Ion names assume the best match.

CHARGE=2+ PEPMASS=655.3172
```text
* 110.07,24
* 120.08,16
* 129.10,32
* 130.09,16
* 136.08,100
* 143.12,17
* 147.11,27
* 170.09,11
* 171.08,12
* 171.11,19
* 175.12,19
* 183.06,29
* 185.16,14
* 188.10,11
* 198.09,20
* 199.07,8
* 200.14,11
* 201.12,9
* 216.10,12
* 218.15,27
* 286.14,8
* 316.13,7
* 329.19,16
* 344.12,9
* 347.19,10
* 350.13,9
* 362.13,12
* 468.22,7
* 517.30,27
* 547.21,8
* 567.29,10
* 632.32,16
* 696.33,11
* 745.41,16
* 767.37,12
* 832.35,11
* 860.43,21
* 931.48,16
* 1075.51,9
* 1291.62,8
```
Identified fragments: y1 +K (147.11), y2 +A (218.15), y3 +E (347.19), y5 +GL (517.30), y6 +D (632.32), y7 +L (745.41), y8 +D (860.43), y9 +A (931.48), b2 +QS (216.10), y1-H2O (129.10), y1-NH3 (130.09), y2-H2O (200.14), y2-NH3 (201.12), y3-H2O (329.19), b2-H2O (198.09), b2-NH3 (199.07), b3-NH3 (362.13), b5-H2O (547.21), b8-H2O (832.35), a2 (188.10), internal-GL-CO (143.12), internal-GL (171.11), internal-LDG (286.14), internal-YAD (350.13), immonium Y (136.08)
Sequences that fit:
1) QSYADLDGLEAK 99%
Modifications: none
Chemical formula: C56H88N14O22
Explained intensity: 71%
Neutral mass: 1308.620 Da
Order not shown by the fragments: Q1-S2, G8-L9

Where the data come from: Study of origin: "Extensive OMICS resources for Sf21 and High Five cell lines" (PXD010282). Organisms in this study: Spodoptera frugiperda and Trichoplusia ni. The enzyme used for digestion was trypsin. Fragment m/z values are singly charged equivalents where a charge could be assigned, and as recorded otherwise.